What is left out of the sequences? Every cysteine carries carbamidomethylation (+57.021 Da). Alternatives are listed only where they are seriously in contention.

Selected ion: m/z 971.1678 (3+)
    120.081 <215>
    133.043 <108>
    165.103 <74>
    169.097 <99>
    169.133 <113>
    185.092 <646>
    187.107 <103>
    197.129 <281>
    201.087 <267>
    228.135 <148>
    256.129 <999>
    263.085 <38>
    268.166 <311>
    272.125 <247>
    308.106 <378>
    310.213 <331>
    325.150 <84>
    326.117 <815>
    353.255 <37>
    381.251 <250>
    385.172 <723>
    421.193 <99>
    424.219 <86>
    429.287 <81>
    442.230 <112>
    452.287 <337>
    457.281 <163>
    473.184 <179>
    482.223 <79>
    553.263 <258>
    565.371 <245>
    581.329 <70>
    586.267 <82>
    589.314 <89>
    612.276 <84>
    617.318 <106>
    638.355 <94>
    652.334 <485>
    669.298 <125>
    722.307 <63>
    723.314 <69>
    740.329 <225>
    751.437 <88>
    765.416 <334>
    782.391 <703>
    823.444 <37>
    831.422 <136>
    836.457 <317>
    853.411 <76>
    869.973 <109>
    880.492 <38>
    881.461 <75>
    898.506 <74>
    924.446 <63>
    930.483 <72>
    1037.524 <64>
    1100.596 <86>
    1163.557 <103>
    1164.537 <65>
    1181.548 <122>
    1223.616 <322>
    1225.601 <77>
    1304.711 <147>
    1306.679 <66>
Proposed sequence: [Acetyl]-AAAEPAVLALPNSGAGGAGAPSGTVPVLFCF (90%)
Theoretical neutral mass: 2910.4586 Da | Error: +7.9 ppm | Protein match: Isochorismatase domain-containing protein 1 (ISOC1, Q96CN7) | Protein positions: 2-32 | Species: Homo sapiens | Observed mass: 2910.482 Da | Stretches of unproven order: A1-A2, L10-A20, P21-T24, P26-V27, C30-F31
Assignments: imm. F (120.081), imm. C(cam) (133.043), int(PA) (169.097), int(VP-CO) (169.133), b2+ (185.092), int(VP) (197.129), int(AE) (201.087), a3+ (228.135), b3+ (256.129), int(PAV) (268.166), int(AAE) (272.125), y2-H2O+ (308.106), int(PVL) (310.213), y2+ (326.117), int(PAVL) (381.251), b4+ (385.172), int(LFC) (421.193), int(PSGTV) (442.230), int(PAVLA) (452.287), int(PVLF) (457.281), y3+ (473.184), b5+ (482.223), b6+ (553.263), int(PAVLAL) (565.371), y4+ (586.267), b7+ (652.334), b8+ (765.416), y6+ (782.391), b9+ (836.457), y7+ (881.461), y11+ (1223.616)

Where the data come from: The sample was prepared from Homo sapiens. Conditions of this sample: material: prostate tissue (FFPE radical prostatectomy); extract: whole cell protein extract, SAX fractionated; method: Super-SILAC spike-in reference, Q Exactive. MS/MS fragmentation: HCD.